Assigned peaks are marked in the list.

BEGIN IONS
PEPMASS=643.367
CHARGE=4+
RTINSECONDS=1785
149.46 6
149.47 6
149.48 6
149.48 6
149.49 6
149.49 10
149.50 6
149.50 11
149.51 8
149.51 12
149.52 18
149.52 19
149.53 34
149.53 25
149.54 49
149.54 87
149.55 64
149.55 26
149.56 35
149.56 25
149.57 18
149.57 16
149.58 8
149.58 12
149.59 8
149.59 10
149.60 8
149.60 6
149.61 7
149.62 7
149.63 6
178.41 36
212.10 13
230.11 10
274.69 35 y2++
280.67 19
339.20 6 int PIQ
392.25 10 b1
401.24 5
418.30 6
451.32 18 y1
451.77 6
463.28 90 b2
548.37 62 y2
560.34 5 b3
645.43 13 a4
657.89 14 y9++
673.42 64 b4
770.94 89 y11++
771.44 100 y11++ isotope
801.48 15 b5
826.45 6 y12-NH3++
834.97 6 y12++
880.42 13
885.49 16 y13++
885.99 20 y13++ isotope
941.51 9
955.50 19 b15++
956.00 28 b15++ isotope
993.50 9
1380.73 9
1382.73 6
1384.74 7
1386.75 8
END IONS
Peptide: (+304.21)-SAPIQTQPEARPEAELPK(+304.21)
Match confidence: confident
Alternative assignments: none found
Calculated mass: 2569.4361 Da
Matched intensity: 46%
Cleavages seen: 11 of 17
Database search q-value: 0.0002
From protein: Protein AHNAK2 (AHNAK2, Q8IVF2)
Organism: Homo sapiens
Observed mass: 2569.439 Da
Order not fixed by the main ion series: P8-E9, A10-E15

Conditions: The sample was obtained from Homo sapiens. The sample: strain: HCT116; material: cell lysate; extract: soluble fraction after 48-58 °C heat gradient; multiplexed treatments: water control, O-acetyl-ADP-ribose, ADP-ribose, nicotinamide, NAD, AMP (1 mM each). Proteolysis: trypsin. Fragmentation by HCD; spectra measured on Orbitrap Fusion Lumos.